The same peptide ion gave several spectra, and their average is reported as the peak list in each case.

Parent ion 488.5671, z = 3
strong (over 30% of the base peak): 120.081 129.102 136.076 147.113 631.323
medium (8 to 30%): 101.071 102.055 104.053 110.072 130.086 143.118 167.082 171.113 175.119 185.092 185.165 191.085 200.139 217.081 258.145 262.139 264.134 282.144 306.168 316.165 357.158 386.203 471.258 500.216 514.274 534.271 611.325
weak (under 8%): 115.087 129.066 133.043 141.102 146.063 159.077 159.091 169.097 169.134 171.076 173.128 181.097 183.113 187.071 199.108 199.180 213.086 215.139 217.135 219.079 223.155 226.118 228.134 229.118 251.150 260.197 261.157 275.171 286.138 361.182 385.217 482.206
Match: MSPTTVTDPMQQK
P(correct): 90%
Alternative assignments: none in contention
Monoisotopic mass: 1462.6796 Da
Backbone bonds with an ion: 5 of 12
Species: Escherichia coli
Annotation: y(1) at 147.11; y(2) at 275.17; y(4) at 534.27; y(5) at 631.32; y(5) 2+ at 316.17; b(2) at 219.08; y(1)-H2O at 129.10; y(1)-NH3 at 130.09; y(2)-NH3 at 258.15; y(3)-H2O at 385.22; y(3)-NH3 at 386.20; b(5)-H2O at 500.22; a(2) at 191.09; SPT internal at 286.14; PMQ internal at 357.16; Imm-Q at 101.07; Imm-M at 104.05

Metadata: Source species: Escherichia coli. Note that fragmentation was by HCD.